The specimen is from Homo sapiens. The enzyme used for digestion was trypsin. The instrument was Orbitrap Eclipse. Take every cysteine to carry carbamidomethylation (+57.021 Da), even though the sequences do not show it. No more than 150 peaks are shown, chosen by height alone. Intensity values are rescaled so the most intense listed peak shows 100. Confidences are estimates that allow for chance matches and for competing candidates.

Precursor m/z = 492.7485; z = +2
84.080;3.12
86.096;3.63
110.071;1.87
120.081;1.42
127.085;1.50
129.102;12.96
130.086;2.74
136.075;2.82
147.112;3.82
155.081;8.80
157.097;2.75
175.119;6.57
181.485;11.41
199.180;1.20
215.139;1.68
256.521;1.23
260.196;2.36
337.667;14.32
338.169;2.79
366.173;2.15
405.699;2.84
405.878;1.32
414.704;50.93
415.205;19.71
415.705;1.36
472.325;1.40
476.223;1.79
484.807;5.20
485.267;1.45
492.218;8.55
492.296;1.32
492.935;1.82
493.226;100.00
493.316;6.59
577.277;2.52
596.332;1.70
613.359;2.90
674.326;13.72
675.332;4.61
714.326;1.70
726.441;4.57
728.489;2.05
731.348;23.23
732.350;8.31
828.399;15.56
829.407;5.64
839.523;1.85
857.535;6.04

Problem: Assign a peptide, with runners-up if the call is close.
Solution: GVPGPTWDR, probability 0.99

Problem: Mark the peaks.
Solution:
- 127.09: int PG-CO
- 129.10: a2
- 155.08: int PG
- 157.10: b2
- 175.12: y1
- 337.67: y5++
- 338.17: y5++ 13C
- 366.17: y6++
- 405.70: y7-H2O++
- 414.70: y7++
- 415.21: y7++ 13C
- 415.71: y7++ 13C2
- 476.22: y3
- 577.28: y4
- 674.33: y5
- 675.33: y5 13C
- 714.33: y6-NH3
- 731.35: y6
- 732.35: y6 13C
- 828.40: y7
- 829.41: y7 13C

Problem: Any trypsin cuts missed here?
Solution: None were missed.

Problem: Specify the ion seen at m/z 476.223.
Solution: The m/z 476.223 peak is y3, meaning the last 3 residues (WDR), charge 1+.